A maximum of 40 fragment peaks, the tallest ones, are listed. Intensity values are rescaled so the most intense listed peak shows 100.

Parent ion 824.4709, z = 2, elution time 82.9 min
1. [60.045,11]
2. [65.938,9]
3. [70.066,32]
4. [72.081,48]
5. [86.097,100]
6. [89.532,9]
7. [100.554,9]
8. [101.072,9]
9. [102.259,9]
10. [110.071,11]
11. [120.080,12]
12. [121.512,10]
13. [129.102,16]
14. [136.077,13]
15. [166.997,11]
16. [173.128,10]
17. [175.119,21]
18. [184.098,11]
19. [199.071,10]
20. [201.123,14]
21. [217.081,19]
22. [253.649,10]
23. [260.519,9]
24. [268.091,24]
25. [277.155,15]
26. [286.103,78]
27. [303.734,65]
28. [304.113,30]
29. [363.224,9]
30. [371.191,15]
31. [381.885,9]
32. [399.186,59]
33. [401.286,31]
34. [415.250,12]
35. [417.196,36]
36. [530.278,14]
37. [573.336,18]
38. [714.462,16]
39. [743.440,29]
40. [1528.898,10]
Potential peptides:
1. DTSLIYVIGLGDILR (confidence 0.99)
Mods: none | Monoisotopic mass: 1646.9243 Da | Intensity explained: 63% | Cleavages seen: 8 of 14 | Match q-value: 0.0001 | Organism: Fructobacillus tropaeoli | Order not fixed by the main ion series: D1-T2, Y6-I8, G9-L10, G11-D12
Identified fragments:
immonium S	60.045
immonium V	72.081
immonium L/I	86.097
immonium Y	136.077
int. SL-CO	173.128
y1	175.119
b2-H2O	199.071
int. SL	201.123
b2	217.081
int. IY	277.155
b3-H2O	286.103
b3	304.113
b4-H2O	399.186
y3	401.286
b4	417.196
b5	530.278
y5	573.336
y7	743.440

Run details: Sample from Fructobacillus tropaeoli. Conditions of this sample: strain: CRL 2034; material: cell-free extract; medium: MRSf; time: 24 h growth; extract: size-exclusion chromatography selenium peak fraction, trypsin digest. Proteolytic enzyme: trypsin. Run on Q Exactive HF, fragmented with HCD.